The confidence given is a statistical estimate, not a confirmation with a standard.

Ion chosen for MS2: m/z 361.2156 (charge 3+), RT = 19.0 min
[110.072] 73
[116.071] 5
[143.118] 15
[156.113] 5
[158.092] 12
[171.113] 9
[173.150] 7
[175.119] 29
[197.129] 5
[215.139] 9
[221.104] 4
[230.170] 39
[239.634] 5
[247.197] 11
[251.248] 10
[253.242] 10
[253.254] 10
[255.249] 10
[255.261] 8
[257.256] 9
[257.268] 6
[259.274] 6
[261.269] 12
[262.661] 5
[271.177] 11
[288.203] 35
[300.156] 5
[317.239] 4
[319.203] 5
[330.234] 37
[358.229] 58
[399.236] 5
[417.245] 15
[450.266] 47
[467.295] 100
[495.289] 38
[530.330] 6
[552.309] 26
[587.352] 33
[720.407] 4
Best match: [TMT6plex]-QHGIEIR, 99%
PTMs: a TMT 6/10/11-plex tag on the N-terminus; Molecular formula: C44[13C]4H81N14[15N]O13; Monoisotopic mass: 1080.6243 Da; Precursor error: +0.6 ppm; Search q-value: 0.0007; Order not fixed by the main ion series: none
Matched peaks: 110.072 is immonium H, 143.118 is internal-GI-CO, 158.092 is y1-NH3, 171.113 is internal-GI, 175.119 is y1, 230.170 is intact tag, 239.634 is b2-NH3++, 271.177 is y2-NH3, 288.203 is y2, 300.156 is internal-GIE, 330.234 is a1, 358.229 is b1, 399.236 is y3-H2O, 417.245 is y3, 467.295 is a2, 495.289 is b2, 530.330 is y4, 552.309 is b3, 587.352 is y5

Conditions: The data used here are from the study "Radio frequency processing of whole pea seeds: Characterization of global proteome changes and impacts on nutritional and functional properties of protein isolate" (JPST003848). In terms of species, the sample is from Lathyrus oleraceus subsp. oleraceus. Sample details: material: seed protein isolate. Proteins were digested with trypsin. Acquisition instrument: Q Exactive.